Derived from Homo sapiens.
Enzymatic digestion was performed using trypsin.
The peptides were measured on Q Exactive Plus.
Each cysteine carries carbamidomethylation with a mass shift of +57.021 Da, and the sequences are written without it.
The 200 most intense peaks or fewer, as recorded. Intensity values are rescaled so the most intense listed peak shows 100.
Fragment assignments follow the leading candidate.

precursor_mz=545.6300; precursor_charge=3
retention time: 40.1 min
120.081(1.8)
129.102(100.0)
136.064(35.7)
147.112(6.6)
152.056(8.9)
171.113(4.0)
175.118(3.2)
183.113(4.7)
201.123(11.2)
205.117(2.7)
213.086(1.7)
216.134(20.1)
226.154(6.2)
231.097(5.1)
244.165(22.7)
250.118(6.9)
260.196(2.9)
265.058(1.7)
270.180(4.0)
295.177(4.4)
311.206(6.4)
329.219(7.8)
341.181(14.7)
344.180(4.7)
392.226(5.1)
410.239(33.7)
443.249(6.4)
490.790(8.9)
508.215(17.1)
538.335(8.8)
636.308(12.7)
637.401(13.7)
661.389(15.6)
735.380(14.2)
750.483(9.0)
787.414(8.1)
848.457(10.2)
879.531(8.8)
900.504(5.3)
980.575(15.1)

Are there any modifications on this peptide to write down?
Reportable modification: yes; phosphorylation on S12.

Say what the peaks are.
y1 +K 147.112
y2 +P 244.165
y4 +PS(ph) 508.215
y5 +K 636.308
y6 +V 735.380
y7 +I 848.457
b2 +SK 216.134
b3 +L 329.219
b7 787.414
b8 +I 900.504
y1-H2O 129.102
y2-H2O 226.154
y4-H3PO4 410.239
y5-H3PO4 538.335
y6-H3PO4 637.401
y7-H3PO4 750.483
y8-H3PO4 879.531
y9-H3PO4 980.575
y9-H3PO4++ 490.790
y12-H3PO4++ 661.389
b3-H2O 311.206
int. VT-H2O 183.113
int. VT 201.123
int. TE-H2O 213.086
int. TE 231.097
int. PS(ph) 265.058
int. TEI 344.180
int. LEVT 443.249

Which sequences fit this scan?
SKLEVTEIVKPS(ph)PK, 99%

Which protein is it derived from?
E3 ubiquitin-protein ligase RBBP6 (RBBP6, Q7Z6E9), residues 1168 to 1181.

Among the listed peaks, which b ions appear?
b2, b3, b7 and b8.